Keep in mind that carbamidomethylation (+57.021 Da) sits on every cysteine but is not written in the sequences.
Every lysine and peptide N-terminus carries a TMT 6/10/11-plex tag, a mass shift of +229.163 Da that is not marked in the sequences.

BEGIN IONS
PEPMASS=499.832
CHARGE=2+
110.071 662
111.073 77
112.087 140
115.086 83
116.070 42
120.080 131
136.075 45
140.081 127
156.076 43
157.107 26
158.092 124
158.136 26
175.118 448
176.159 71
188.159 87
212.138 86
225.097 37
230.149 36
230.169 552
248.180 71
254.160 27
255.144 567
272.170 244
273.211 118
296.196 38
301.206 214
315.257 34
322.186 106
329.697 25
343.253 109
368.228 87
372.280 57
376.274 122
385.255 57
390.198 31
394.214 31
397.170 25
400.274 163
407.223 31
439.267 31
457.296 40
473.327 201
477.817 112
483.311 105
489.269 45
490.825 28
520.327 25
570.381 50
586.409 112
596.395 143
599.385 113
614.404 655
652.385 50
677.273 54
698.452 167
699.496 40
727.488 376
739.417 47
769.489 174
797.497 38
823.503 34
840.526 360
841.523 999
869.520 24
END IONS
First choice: AVTILPR
Estimated confidence: strong, 90%
Chemical formula: C43[13C]4H84N11[15N]O11
Theoretical neutral mass: 997.6487 Da
Matched intensity: 53%
Bond coverage: 5 of 6
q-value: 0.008
Source protein: Crooked neck-like protein 1 (NEMVEDRAFT_v1g162041, A7RRV5)
Precursor neutral mass: 997.649 Da
Order taken from the database: T3-I4
Interpreted peaks: y1 at 175.118; y2 at 272.170; y3 at 385.255; y5 at 599.385; y6 at 698.452; b1 at 301.206; b2 at 400.274; b4 at 614.404; b5 at 727.488; y1-H2O at 157.107; y1-NH3 at 158.092; y2-H2O at 254.160; y2-NH3 at 255.144; y3-NH3 at 368.228; b3-H2O at 483.311; b4-H2O at 596.395; a1 at 273.211; a2 at 372.280; a3 at 473.327; a4 at 586.409; a5 at 699.496; parent-H2O 2+ at 490.825; Imm-R-NH3 at 112.087; cleaved tag at 230.169

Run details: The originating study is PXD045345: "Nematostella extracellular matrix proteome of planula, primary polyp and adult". Sample species: Nematostella vectensis. The sample: material: decellularized mesoglea (extracellular matrix). Protease used: trypsin. These spectra were measured on Q Exactive.